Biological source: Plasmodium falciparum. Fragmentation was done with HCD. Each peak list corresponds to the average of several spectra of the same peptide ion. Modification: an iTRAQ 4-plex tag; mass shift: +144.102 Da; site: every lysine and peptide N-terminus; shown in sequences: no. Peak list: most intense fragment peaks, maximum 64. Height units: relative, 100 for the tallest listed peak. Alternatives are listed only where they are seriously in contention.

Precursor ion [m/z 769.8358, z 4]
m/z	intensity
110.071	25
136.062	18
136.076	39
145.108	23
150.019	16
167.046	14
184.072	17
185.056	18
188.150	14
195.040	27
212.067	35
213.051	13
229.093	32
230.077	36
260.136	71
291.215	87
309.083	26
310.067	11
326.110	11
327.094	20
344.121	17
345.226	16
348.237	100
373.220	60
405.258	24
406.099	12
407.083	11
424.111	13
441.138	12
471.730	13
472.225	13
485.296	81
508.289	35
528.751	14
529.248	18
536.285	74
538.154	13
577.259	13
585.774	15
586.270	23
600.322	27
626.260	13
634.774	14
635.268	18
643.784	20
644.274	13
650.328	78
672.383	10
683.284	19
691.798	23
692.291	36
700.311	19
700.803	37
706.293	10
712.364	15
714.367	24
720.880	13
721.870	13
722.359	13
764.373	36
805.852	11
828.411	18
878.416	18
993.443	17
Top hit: DIYNNNDNNNDNINDNNNNNDHGK
Estimated probability: 99%
Bonds covered: 17 of 23
Stretches of unproven order: N8-I13, N14-D15
Fragment annotation:
- y2, 348.237
- y1, 291.215
- y3, 485.296
- b4, 650.328
- b3, 536.285
- b1, 260.136
- b2, 373.220
- imm Y, 136.076
- y11-NH3²⁺ isotope, 692.291
- int ND, 230.077
- b5, 764.373
- a3, 508.289
- int NN, 229.093
- y4, 600.322
- imm H, 110.071
- y5, 714.367
- y11-NH3²⁺, 691.798
- cleaved tag, 145.108
- y11²⁺, 700.311
- y6, 828.411
- y10-NH3²⁺ isotope, 635.268
- b6, 878.416
- y8²⁺ isotope, 529.248
- int NND, 344.121
- b7, 993.443
- a2, 345.226
- y9²⁺, 585.774
- y10-NH3²⁺, 634.774
- y8²⁺, 528.751
- y7²⁺, 471.730
- y7²⁺ isotope, 472.225
- y9-NH3²⁺, 577.259